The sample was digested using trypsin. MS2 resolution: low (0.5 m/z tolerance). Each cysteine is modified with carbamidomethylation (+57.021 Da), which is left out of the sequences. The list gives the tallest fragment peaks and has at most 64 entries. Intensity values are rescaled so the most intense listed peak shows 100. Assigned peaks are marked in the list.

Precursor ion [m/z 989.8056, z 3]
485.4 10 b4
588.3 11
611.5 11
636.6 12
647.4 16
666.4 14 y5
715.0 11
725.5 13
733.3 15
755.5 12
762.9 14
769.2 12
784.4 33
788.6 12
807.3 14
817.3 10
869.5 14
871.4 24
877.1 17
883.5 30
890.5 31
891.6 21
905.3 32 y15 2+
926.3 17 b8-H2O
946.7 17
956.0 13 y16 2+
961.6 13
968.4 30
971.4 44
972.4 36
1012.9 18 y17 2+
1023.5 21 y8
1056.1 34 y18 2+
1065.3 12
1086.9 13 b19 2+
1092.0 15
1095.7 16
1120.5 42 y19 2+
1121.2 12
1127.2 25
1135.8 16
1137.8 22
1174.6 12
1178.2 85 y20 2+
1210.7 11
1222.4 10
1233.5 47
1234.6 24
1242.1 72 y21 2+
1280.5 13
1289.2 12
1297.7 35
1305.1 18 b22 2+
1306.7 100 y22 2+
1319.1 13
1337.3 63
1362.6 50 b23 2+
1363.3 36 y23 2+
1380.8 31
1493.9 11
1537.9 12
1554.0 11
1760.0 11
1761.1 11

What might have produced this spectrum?
ELIEQDESITSVLTKEELDECFDPK (99%)

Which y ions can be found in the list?
y5, y8, y15, y16, y17, y18, y19, y20, y21, y22 and y23.

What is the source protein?
Adenylosuccinate lyase (purB, Q99SX9), residues 391 to 415.

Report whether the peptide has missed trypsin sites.
1 in total, after K15.